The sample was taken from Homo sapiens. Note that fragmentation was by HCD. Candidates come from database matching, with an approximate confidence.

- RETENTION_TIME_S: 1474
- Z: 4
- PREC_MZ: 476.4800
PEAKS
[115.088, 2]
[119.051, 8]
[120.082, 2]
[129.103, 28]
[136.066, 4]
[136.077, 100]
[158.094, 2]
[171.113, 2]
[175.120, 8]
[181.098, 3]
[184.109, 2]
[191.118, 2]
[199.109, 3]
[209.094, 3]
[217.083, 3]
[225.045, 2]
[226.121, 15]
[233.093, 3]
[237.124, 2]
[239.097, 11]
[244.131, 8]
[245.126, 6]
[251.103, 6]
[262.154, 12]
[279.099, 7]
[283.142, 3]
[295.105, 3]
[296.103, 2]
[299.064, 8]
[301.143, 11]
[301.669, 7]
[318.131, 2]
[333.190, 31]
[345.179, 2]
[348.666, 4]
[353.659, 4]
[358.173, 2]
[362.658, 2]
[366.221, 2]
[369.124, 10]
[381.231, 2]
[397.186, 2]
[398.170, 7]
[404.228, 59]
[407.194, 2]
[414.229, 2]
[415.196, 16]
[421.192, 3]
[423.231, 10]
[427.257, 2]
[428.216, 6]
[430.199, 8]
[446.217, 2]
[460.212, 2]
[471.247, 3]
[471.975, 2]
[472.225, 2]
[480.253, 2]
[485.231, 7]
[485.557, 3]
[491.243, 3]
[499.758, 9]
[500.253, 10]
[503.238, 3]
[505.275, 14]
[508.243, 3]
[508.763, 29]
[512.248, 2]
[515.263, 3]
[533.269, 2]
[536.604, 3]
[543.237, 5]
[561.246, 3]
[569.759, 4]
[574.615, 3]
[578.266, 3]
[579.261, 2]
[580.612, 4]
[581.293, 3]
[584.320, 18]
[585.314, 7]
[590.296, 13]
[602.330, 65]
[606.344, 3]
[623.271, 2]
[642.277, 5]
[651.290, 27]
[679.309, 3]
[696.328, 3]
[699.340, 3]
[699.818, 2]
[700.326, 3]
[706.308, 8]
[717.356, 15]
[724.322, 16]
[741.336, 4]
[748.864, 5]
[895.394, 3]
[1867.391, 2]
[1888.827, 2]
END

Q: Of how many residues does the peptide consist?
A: 17 residues in total.

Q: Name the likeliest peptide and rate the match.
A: YDKTDTYGNKDPTAASR - 99%

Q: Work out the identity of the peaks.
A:
136.077: Y immonium
602.330: y(6)
404.228: y(4)
333.190: y(3)
508.763: y(10) 2+
651.290: b(11) 2+
584.320: y(6)-H2O
415.196: internal GNKD
724.322: b(6)
717.356: y(7)
505.275: y(5)
590.296: y(11) 2+
262.154: y(2)
423.231: y(8) 2+
500.253: y(10)-NH3 2+
499.758: y(10)-H2O 2+
175.120: y(1)
244.131: internal DK
706.308: b(6)-H2O
301.669: y(6) 2+
279.099: b(2)
245.126: y(2)-NH3
251.103: a(2)
428.216: internal PTAAS
748.864: y(14) 2+
353.659: b(6)-H2O 2+
741.336: b(13)-H2O 2+
580.612: y(16) 3+
581.293: y(11)-H2O 2+
700.326: y(7)-NH3
699.340: y(7)-H2O
471.247: y(9)-H2O 2+
217.083: internal TD
181.098: internal PT-H2O
199.109: internal PT
508.243: b(4)
696.328: a(6)
699.818: b(12) 2+
345.179: internal DKT
471.975: p-H2O 4+
407.194: b(3)
158.094: y(1)-NH3
623.271: b(5)
318.131: internal TDT
171.113: internal PT-CO
358.173: internal NKD
472.225: p-NH3 4+
414.229: y(8)-H2O 2+
480.253: y(9) 2+

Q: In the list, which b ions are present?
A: b2, b3, b4, b5, b6, b11 and b12.

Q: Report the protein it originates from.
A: tRNA wybutosine-synthesizing protein 5 (TYW5, A2RUC4), residues 258 to 274.